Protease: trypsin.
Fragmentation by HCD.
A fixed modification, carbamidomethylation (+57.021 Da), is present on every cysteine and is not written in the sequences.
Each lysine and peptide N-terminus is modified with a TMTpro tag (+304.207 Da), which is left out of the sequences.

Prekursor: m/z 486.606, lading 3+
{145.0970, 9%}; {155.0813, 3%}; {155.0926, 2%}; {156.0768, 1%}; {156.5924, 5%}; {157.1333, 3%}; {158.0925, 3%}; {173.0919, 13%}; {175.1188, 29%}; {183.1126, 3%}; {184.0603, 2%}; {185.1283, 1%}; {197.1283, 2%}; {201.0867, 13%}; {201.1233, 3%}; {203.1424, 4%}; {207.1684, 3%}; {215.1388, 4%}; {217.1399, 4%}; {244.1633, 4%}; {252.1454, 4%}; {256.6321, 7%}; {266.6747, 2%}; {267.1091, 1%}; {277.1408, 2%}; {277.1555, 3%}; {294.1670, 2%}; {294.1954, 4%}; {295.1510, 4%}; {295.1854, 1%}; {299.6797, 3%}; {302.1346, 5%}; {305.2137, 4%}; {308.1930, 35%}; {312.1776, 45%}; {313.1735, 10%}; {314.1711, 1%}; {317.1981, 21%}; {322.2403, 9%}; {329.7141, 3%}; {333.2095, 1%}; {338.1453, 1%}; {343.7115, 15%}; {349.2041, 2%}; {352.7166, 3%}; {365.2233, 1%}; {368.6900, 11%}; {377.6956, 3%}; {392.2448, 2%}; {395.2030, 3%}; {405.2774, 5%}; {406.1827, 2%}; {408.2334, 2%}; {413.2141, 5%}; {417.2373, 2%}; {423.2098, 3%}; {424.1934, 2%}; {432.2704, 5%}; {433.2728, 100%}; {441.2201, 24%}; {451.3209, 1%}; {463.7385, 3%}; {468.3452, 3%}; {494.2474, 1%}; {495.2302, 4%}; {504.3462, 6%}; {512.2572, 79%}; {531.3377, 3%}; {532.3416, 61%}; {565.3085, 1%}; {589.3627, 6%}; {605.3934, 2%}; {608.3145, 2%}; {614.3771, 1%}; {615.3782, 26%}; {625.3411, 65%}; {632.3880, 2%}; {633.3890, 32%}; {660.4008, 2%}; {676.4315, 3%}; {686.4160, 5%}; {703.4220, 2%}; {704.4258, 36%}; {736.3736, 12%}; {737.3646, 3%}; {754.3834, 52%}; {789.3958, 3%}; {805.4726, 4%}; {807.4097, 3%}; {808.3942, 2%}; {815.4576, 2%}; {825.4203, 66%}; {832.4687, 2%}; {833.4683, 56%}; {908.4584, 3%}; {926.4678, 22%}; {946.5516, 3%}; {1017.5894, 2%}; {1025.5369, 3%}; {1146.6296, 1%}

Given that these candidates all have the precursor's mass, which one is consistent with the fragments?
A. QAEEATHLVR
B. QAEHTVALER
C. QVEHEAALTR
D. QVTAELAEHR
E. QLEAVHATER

QVTAELAEHR (D). Matched b and y ions per candidate: 3 for A, 4 for B, 6 for C, 23 for D and 3 for E.

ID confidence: 99%
Fragment assignments:
175.1188	y1
312.1776	y2
156.5924	y2²⁺
441.2201	y3
512.2572	y4
256.6321	y4²⁺
625.3411	y5
313.1735	y5²⁺
754.3834	y6
377.6956	y6²⁺
825.4203	y7
413.2141	y7²⁺
926.4678	y8
463.7385	y8²⁺
1025.5369	y9
433.2728	b1
532.3416	b2
633.3890	b3
704.4258	b4
833.4683	b5
946.5516	b6
1017.5894	b7
1146.6296	b8
158.0925	y1-NH3
294.1670	y2-H2O
295.1510	y2-NH3
423.2098	y3-H2O
424.1934	y3-NH3
494.2474	y4-H2O
495.2302	y4-NH3
608.3145	y5-NH3
736.3736	y6-H2O
368.6900	y6-H2O²⁺
807.4097	y7-H2O
808.3942	y7-NH3
908.4584	y8-H2O
615.3782	b3-H2O
686.4160	b4-H2O
815.4576	b5-H2O
405.2774	a1
504.3462	a2
605.3934	a3
676.4315	a4
805.4726	a5
145.0970	internal TA-CO
155.0813	internal TA-H2O
157.1333	internal LA-CO
173.0919	internal TA
183.1126	internal VT-H2O
185.1283	internal LA
201.0867	internal AE
201.1233	internal VT
267.1091	internal EH
302.1346	internal TAE
314.1711	internal AEL
338.1453	internal AEH
305.2137	whole tag